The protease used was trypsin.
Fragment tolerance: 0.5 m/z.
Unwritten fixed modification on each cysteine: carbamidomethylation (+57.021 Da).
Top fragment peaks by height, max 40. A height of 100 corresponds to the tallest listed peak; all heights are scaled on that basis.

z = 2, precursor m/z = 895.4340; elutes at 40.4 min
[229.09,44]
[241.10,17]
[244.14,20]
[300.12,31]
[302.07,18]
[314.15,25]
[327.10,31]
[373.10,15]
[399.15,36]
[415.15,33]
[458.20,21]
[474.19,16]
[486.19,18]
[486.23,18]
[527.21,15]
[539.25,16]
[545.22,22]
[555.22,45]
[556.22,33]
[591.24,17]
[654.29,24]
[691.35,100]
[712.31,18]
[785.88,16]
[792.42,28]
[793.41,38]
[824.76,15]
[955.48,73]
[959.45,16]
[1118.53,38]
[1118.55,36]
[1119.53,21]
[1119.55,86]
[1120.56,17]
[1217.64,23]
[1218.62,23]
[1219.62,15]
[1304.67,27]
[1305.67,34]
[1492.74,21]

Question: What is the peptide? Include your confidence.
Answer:
  DIADASVYYTGYNLPK, probability 99%

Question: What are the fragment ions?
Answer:
229.09 b2
244.14 y2
300.12 b3
415.15 b4
458.20 a5
486.19 b5
545.22 a6
555.22 b6-H2O
654.29 b7-H2O
691.35 y6
792.42 y7
955.48 y8
1118.53 y9
1217.64 y10
1304.67 y11

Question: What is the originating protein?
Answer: 40S ribosomal protein S26 (A0A7L5NSZ3), residues 52 to 67.